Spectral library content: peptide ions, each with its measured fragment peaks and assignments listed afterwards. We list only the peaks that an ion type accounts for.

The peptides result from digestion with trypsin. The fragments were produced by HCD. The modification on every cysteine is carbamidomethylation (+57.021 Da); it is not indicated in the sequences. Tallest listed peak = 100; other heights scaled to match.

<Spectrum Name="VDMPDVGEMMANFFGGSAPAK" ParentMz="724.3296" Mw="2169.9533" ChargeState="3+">
<mz>187.1077 200.1386 201.1232 215.1031 218.1497 228.1350 286.1424 297.1920 312.1557 315.2028 344.1259 369.1775 386.2401 473.2701 498.2208 524.7643 530.2944 587.3162 629.2626 734.3816 843.3569 881.4606 974.3997</mz>
<intensity>13 6 10 24 12 6 8 8 14 91 7 9 12 7 23 12 21 100 13 60 14 19 13</intensity>
<label>"a2" "y2-H2O" "y2-NH3" "b2" "y2" "y5-H2O^2" "int VGE" "y3-H2O" "int PDV" "y3" "int DMP" "int PDVG" "y4" "y5" "int PDVGE" "y11-H2O^2" "y6" "y7" "int PDVGEM" "y8" "b8" "y9" "b9"</label>
</Spectrum>
Confidence: high, 99%